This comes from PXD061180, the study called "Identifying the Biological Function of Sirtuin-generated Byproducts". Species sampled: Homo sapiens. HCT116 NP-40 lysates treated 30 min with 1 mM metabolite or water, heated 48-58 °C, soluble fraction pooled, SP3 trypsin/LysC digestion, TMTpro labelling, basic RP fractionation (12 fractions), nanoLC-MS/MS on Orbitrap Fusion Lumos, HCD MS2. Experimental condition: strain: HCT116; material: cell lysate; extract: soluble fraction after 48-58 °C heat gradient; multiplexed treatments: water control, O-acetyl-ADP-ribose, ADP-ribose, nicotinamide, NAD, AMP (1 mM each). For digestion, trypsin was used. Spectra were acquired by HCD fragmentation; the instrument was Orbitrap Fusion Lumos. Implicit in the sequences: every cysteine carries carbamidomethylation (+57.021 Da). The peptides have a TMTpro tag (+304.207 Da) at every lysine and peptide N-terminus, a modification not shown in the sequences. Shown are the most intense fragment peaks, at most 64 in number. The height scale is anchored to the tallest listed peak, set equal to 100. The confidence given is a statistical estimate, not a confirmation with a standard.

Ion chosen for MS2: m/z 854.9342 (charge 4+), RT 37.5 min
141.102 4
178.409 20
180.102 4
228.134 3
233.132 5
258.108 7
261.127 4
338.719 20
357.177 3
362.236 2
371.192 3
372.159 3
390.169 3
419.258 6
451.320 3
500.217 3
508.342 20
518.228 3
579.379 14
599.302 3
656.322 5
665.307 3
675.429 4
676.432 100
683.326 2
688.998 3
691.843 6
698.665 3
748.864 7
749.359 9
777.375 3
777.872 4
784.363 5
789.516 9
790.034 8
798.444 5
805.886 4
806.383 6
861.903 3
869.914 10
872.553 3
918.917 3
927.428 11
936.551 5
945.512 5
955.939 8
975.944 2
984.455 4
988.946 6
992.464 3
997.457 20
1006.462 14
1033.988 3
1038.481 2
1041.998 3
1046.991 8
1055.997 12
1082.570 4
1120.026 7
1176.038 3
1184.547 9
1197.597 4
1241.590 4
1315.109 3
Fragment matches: 451.320 y1; 508.342 y2; 579.379 y3; 676.432 y4; 338.719 y4²⁺; 789.516 y5; 936.551 y6; 362.236 b1; 419.258 b2; 798.444 b6; 945.512 b7; 1082.570 b8; 1197.597 b9; 599.302 b9²⁺; 656.322 b10²⁺; 691.843 b11²⁺; 748.864 b12²⁺; 777.375 b13²⁺; 805.886 b14²⁺; 869.914 b15²⁺; 927.428 b16²⁺; 955.939 b17²⁺; 1006.462 b18²⁺; 1055.997 b19²⁺; 1120.026 b20²⁺; 1184.547 b21²⁺; 872.553 y6-CH4SO; 683.326 b11-NH3²⁺; 918.917 b16-NH3²⁺; 997.457 b18-H2O²⁺; 1046.991 b19-H2O²⁺; 1176.038 b21-NH3²⁺; 228.134 internal-VQ; 233.132 internal-IM(+15.99)-CO; 258.108 internal-QE; 261.127 internal-IM(+15.99); 357.177 internal-VQE; 371.192 internal-QEI; 372.159 internal-EIM(+15.99)-H2O; 390.169 internal-EIM(+15.99); 518.228 internal-QEIM(+15.99); 749.359 b12²⁺ 13C; 777.872 b13²⁺ 13C; 806.383 b14²⁺ 13C
Hits:
1. GGPPGQFHDNANGGQN(+0.98)GTVQEIM(+15.99)IPAGK - 95%
Mods: deamidation on N16 and oxidation on M23
Molecular formula: C134[13C]14H232N38[15N]4O48S
Monoisotopic mass: 3415.7076 Da
Mass error: +0.0 ppm
Intensity explained: 82%
Cleavages seen: 24 of 27
Protein match: Far upstream element-binding protein 2 (KHSRP, Q92945)
Protein positions: 217-244
Residues the ladder does not order: P3-Q6